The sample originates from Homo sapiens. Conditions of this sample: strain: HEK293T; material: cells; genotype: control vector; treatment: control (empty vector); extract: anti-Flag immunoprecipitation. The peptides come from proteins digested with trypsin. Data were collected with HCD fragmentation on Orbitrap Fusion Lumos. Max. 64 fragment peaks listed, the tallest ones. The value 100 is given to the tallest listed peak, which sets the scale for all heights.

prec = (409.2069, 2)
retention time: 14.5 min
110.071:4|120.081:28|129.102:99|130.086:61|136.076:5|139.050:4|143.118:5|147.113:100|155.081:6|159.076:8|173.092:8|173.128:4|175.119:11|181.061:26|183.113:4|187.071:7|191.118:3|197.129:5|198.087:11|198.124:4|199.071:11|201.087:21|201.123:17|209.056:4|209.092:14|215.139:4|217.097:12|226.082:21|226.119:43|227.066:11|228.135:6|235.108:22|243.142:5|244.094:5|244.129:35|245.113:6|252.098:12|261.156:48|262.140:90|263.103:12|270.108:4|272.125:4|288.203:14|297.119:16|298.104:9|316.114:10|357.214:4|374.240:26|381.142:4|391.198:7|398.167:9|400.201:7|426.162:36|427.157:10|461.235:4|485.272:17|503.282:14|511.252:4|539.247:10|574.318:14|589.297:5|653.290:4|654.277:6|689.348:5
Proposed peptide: QDIDQAK
Confidence: moderate
Measured neutral mass: 816.399 Da
Fragment ions: y1 = 147.113, y4 = 461.235, y5 = 574.318, y6 = 689.348, b2 = 244.094, y1-18 = 129.102, y1-17 = 130.086, y2-17 = 201.123, b2-18 = 226.082, b2-17 = 227.066, b6-18 = 653.290, b6-17 = 654.277, precursor-18(2+) = 400.201